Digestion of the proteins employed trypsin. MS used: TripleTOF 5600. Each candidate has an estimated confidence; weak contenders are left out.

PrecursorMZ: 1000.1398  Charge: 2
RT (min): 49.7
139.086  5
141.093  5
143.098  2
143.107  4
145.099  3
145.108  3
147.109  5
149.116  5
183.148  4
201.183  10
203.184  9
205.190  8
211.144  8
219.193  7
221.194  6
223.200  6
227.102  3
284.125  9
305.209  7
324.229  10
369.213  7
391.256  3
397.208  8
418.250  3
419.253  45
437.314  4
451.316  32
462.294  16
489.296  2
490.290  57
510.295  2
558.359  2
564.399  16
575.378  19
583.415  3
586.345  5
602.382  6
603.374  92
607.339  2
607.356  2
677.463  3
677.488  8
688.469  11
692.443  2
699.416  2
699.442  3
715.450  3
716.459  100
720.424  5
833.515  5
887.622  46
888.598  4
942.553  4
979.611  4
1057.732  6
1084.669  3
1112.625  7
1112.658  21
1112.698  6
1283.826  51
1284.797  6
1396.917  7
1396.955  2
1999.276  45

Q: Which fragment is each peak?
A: 451.316 y1+ +K(+304.21), 564.399 y2+ +L, 677.488 y3+ +L, 887.622 y5+ +PL, 1057.732 y7+ +GI, 1283.826 y9+ +PE, 1396.917 y10+ +L, 419.253 b1+ +(+304.21)-N, 490.290 b2+ +A, 603.374 b3+ +L, 716.459 b4+ +L, 942.553 b6+ +PE, 1112.658 b8+ +GI, 586.345 b3-NH3+, 699.442 b4-NH3+, 391.256 a1+, 462.294 a2+, 575.378 a3+, 688.469 a4+, 1084.669 a8+, 1999.276 prec+, 183.148 internal LP-CO, 211.144 internal LP, 227.102 internal PE, 284.125 internal PEG, 324.229 internal LLP, 397.208 internal LPEG, 437.314 internal IPLL, 607.339 internal PEGIPL

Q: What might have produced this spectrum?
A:
1. (+304.21)-NALLPEGIPLLLK(+304.21) [almost certain, 99%]

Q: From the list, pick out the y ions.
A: y1, y2, y3, y5, y7, y9 and y10.

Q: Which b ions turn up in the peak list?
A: b1, b2, b3, b4, b6 and b8.

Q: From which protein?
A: Microsomal triglyceride transfer protein large subunit (MTTP, A0ABI7ZNJ9), residues 479 to 491.

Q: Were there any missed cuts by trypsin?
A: It has none.